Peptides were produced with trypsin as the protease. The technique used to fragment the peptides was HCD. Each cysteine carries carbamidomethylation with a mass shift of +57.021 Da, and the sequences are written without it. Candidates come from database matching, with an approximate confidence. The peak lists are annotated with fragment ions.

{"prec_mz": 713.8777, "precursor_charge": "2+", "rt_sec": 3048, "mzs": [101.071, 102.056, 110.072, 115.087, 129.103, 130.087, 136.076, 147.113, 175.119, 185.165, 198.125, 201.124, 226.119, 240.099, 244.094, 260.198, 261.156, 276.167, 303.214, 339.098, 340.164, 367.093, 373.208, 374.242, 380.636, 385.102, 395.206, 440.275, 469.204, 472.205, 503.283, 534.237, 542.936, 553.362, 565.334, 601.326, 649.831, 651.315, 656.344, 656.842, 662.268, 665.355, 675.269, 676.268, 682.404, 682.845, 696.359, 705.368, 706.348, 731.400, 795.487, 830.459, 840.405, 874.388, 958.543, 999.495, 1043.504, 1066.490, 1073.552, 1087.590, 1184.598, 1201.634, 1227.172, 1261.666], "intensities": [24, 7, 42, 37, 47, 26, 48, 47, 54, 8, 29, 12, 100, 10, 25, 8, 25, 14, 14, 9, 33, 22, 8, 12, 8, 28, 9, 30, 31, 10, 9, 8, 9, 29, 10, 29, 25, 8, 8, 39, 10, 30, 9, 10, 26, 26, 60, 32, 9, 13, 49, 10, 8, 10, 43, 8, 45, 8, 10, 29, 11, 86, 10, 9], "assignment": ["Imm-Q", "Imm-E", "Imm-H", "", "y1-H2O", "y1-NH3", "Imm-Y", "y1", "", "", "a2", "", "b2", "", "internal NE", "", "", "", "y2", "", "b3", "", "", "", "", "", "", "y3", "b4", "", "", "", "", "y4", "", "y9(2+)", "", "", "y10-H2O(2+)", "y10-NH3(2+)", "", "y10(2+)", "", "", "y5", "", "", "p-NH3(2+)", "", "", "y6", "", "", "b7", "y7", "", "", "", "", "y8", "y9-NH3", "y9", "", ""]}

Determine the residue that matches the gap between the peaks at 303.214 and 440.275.
Measured gap 137.061 versus residue mass 137.059: a match to histidine (H).

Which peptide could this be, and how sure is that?
#1 PQNEYIELHRK (confidence 99%)

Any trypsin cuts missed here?
1 altogether: after R10.

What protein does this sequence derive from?
Ribosome biogenesis protein NSA2 homolog (NSA2, O95478), residues 2 to 12.

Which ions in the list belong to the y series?
y1, y2, y3, y4, y5, y6, y7, y8, y9 and y10.